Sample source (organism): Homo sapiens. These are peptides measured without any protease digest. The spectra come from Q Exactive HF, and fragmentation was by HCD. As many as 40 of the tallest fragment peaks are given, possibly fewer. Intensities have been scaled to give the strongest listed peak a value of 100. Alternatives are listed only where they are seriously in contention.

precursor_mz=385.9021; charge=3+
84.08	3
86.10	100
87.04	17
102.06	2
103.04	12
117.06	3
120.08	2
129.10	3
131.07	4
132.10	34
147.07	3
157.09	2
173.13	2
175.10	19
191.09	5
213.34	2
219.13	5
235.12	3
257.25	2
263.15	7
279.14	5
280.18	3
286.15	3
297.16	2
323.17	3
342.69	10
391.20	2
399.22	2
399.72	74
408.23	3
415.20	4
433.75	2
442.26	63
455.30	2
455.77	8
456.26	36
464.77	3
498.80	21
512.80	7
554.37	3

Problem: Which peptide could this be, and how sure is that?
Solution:
1. REEIRNIIL: 95%

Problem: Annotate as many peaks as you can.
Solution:
132.10 y1
286.15 b2
415.20 b3
342.69 b5^2
399.72 b6^2
456.26 b7^2
512.80 b8^2
391.20 b6-NH3^2
86.10 immonium L/I
102.06 immonium E

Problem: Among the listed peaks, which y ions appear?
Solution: y1.

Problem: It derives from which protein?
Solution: Sentrin-specific protease 6 (SENP6, Q9GZR1), residues 1068 to 1076.